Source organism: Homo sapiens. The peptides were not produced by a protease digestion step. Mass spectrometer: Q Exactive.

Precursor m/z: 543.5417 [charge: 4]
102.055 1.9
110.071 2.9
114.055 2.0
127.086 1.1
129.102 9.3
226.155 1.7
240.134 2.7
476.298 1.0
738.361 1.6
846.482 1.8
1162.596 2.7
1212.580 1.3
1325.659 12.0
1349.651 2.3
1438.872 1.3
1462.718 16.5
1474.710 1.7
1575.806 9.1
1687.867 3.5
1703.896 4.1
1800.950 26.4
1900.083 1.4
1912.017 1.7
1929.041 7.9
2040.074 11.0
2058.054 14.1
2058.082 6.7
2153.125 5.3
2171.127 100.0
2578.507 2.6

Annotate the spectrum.
1162.596 is y10; 1325.659 is y11 +Y; 1462.718 is y12 +H; 1575.806 is y13 +L; 1703.896 is y14 +K; 1800.950 is y15 +P; 1929.041 is y16 +K; 2058.082 is y17 +E; 114.055 is b1 +(ac)-A; 846.482 is b7; 1912.017 is y16-NH3; 2171.127 is parent; 226.155 is internal KP; 476.298 is internal PKLH; 102.055 is imm E; 110.071 is imm H

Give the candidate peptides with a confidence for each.
- (ac)-AEKPKLHYSNIRGRMESI, probability 99%

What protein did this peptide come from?
Glutathione S-transferase A2 (GSTA2, P09210), residues 2 to 19.

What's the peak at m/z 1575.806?
m/z 1575.806: y13, the last 13 residues (LHYSNIRGRMESI), charge 1+.

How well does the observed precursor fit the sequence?
The calculated m/z comes out at 543.5402, for an error of +2.8 ppm.

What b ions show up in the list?
b1 and b7.